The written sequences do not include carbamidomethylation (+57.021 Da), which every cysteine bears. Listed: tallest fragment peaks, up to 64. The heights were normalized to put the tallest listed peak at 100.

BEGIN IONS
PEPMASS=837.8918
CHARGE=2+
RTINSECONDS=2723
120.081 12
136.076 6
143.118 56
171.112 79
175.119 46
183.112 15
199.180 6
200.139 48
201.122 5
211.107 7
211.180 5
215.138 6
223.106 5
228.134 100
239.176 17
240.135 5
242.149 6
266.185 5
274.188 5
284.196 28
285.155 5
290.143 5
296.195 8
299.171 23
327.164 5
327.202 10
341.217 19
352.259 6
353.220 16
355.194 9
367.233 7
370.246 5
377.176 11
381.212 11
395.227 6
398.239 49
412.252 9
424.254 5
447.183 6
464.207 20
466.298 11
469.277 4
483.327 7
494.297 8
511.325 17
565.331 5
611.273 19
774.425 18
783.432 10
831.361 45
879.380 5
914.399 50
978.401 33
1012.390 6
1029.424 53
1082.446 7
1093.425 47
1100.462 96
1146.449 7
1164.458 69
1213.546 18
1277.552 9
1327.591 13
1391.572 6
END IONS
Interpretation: AVLNIAN(deam)M(ox)GYFSSDR - firm
Mods: deamidation on N7 and oxidation on M8 | Monoisotopic mass: 1673.7719 Da | Error: -1.7 ppm | Share of listed intensity explained: 83% | Backbone bonds with an ion: 12 of 14 | Observed mass: 1673.769 Da | Residues the ladder does not order: A1-V2, G9-Y10
Annotated peaks: 175.119 y1, 290.143 y2, 377.176 y3, 464.207 y4, 611.273 y5, 831.361 y7, 978.401 y8, 1093.425 y9, 1164.458 y10, 1277.552 y11, 1391.572 y12, 171.112 b2, 284.196 b3, 398.239 b4, 511.325 b5, 447.183 y4-NH3, 914.399 y8-CH4SO, 1029.424 y9-CH4SO, 1100.462 y10-CH4SO, 1146.449 y10-H2O, 1213.546 y11-CH4SO, 1327.591 y12-CH4SO, 266.185 b3-H2O, 381.212 b4-NH3, 494.297 b5-NH3, 565.331 b6-NH3, 143.118 a2, 370.246 a4, 483.327 a5, 200.139 internal LN-CO, 228.134 internal LN, 299.171 internal NIA, 327.202 internal VLN, 341.217 internal LNI, 412.252 internal LNIA, 120.081 imm(F), 136.076 imm(Y)

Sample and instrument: Proteins were cut into peptides with trypsin. Data were collected with HCD fragmentation on Q Exactive.